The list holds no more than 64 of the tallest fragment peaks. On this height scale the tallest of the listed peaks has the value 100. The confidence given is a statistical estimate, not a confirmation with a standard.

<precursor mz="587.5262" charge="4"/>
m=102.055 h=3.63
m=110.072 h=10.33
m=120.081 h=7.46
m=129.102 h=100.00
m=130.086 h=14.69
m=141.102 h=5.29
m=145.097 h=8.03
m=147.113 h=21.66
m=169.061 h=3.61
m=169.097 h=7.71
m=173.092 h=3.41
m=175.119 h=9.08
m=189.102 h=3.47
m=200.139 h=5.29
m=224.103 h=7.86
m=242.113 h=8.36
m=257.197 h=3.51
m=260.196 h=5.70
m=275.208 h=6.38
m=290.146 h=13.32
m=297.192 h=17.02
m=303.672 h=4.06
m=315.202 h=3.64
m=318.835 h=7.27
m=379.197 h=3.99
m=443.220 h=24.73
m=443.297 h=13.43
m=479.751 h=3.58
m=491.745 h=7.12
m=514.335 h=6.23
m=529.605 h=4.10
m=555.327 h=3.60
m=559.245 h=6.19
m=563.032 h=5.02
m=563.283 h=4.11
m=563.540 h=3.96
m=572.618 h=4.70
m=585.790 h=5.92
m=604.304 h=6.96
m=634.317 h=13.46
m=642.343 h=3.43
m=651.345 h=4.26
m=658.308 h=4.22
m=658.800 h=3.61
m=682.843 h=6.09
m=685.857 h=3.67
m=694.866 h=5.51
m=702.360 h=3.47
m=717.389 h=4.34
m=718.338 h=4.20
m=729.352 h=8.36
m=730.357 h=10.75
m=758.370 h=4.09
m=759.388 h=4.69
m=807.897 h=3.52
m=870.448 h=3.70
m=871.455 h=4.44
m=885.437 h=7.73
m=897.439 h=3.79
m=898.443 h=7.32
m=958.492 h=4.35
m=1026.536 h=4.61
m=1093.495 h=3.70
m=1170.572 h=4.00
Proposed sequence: no peptide assigned
Observed mass: 2346.076 Da

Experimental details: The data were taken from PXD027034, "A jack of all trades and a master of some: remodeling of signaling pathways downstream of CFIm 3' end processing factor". This one is from Homo sapiens. Recorded for this sample: material: cultured cells (cell line). The spectra were recorded on Q Exactive HF.